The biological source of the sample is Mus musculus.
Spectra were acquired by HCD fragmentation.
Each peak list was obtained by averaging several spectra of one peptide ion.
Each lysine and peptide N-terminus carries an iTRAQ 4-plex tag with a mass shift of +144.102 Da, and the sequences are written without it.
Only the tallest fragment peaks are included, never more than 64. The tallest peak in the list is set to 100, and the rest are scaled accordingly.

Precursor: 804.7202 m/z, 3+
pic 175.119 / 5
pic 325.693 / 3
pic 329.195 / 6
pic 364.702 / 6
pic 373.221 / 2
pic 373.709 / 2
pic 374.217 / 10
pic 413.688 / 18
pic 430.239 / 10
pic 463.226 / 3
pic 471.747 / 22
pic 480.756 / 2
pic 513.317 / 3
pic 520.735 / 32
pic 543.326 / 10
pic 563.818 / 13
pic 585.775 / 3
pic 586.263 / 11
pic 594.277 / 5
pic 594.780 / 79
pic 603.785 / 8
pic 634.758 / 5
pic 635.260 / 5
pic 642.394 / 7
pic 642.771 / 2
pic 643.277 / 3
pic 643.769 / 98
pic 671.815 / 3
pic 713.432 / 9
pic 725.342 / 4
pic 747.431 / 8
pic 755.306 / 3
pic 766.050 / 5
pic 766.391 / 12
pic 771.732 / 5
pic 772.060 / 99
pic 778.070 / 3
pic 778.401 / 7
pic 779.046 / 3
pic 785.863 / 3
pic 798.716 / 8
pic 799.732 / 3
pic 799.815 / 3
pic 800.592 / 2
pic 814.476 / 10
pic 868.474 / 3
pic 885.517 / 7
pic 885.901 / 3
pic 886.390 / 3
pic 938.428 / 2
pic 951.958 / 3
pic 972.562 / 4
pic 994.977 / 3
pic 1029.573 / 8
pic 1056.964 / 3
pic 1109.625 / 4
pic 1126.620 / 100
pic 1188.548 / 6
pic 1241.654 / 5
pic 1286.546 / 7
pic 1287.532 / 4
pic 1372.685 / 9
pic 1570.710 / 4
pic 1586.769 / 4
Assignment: RSRS(+79.97)DVDMDPGSATAVLGPTR, 55%; alternatively RS(+79.97)RSDVDMDPGSATAVLGPTR, 40%
Marked peaks (first sequence): 175.119 [y1]; 364.702 [b5-H3PO4 2+]; 373.221 [y3]; 413.688 [b5 2+]; 430.239 [y4]; 463.226 [b6 2+]; 471.747 [b7-H3PO4 2+]; 520.735 [b7 2+]; 543.326 [y5]; 563.818 [y12 2+]; 586.263 [b8 2+]; 594.780 [b9-H3PO4 2+]; 634.758 [b9-H2O 2+]; 635.260 [b9-NH3 2+]; 642.394 [y6]; 643.769 [b9 2+]; 671.815 [b11-H3PO4 2+]; 713.432 [y7]; 755.306 [b12-H2O 2+]; 772.060 [prec-H3PO4 3+]; 798.716 [prec-H2O 3+]; 814.476 [y8]; 868.474 [y9-NH3]; 885.517 [y9]; 885.901 [b15 2+]; 886.390 [b15 2+ M+1]; 972.562 [y10]; 1029.573 [y11]; 1126.620 [y12]; 1188.548 [b9-H3PO4]; 1241.654 [y13]; 1286.546 [b9]; 1287.532 [b9 M+1]; 1372.685 [y14]; 1586.769 [y16]